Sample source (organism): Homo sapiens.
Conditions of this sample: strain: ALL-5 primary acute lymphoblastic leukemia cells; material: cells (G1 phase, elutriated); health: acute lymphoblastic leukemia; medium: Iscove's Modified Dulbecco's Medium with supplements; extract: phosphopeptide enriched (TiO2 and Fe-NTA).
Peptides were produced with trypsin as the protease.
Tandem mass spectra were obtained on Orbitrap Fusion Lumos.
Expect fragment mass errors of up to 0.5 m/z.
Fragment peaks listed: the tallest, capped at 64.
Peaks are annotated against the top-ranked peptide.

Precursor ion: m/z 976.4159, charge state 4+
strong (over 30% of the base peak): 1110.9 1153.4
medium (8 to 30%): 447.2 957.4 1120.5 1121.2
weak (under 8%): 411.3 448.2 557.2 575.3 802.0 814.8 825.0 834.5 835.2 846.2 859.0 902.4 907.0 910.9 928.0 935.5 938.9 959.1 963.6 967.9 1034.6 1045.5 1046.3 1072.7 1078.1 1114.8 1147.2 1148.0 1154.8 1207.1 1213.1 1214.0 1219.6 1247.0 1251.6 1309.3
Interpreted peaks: 447.2 [y4], 575.3 [y5], 1045.5 [b7], 1034.6 [b22^3+], 957.4 [y14-H2O^2+], 963.6 [b21-H3PO4^3+], 448.2 [y4 13C], 1046.3 [b7 13C]
Candidate peptides: {"(tmt)-FS(ph)GEEGEIEDDES(ph)GTENREEK(tmt)DNIQPTTE": "65%", "(tmt)-FS(ph)GEEGEIEDDESGT(ph)ENREEK(tmt)DNIQPTTE": "15%", "(tmt)-FSGEEGEIEDDES(ph)GT(ph)ENREEK(tmt)DNIQPTTE": "5%"}